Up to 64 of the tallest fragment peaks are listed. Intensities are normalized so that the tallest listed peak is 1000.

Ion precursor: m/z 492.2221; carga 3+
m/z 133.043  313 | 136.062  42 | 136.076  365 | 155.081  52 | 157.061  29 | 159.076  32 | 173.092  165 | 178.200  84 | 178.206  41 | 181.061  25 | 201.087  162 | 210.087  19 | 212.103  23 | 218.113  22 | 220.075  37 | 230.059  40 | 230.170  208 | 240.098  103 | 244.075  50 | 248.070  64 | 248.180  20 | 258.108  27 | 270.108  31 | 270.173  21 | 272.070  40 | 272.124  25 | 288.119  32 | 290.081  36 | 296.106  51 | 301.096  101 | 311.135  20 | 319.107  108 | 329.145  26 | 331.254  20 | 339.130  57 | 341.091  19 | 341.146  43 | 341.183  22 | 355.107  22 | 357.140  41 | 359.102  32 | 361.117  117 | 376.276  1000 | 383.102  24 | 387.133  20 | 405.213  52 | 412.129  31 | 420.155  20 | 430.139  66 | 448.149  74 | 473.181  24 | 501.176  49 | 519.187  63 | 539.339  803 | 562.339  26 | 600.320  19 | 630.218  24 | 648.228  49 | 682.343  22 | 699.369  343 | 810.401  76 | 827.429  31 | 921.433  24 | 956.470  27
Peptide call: AEC[Carbamidomethyl]SAEQC[Carbamidomethyl]YK[TMT6plex]
Conf.: 99%
Lower-ranked matches: none close
Calculated monoisotopic mass: 1473.6431 Da | Precursor error: +0.9 ppm | Bonds covered: 8 of 9 | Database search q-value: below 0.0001 | Measured neutral mass: 1473.644 Da
Fragment assignments:
imm. C(cam): 133.043
imm. Y: 136.076
internal SA: 159.076
a2: 173.092
b2: 201.087
internal C[Carbamidomethyl]S-CO: 220.075
internal C[Carbamidomethyl]S-H2O: 230.059
whole tag: 230.170
internal EQ-H2O: 240.098
internal C[Carbamidomethyl]S: 248.070
internal EQ: 258.108
internal SAE-H2O: 270.108
y2++: 270.173
internal EC[Carbamidomethyl]-H2O: 272.070
internal SAE: 288.119
internal EC[Carbamidomethyl]: 290.081
internal C[Carbamidomethyl]SA-H2O: 301.096
internal AEQ-H2O: 311.135
internal C[Carbamidomethyl]SA: 319.107
internal AEQ: 329.145
b3: 361.117
y1: 376.276
a4: 420.155
b4-H2O: 430.139
b4: 448.149
b5-H2O: 501.176
b5: 519.187
y2: 539.339
b6-H2O: 630.218
b6: 648.228
y3-NH3: 682.343
y3: 699.369
y4-NH3: 810.401
y4: 827.429
y5: 956.470

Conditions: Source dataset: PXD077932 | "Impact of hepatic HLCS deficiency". Sampled organism(s): Mus musculus. Sample details: run type: fraction series; material: liver; genotype: Hlcs floxed; time: 24 h fasted; tmt mix: eGFP-injected control and iCre-injected Hlcs liver knockout; fraction: 17. Proteolysis: trypsin. MS/MS on Orbitrap Fusion Lumos, fragmentation by HCD.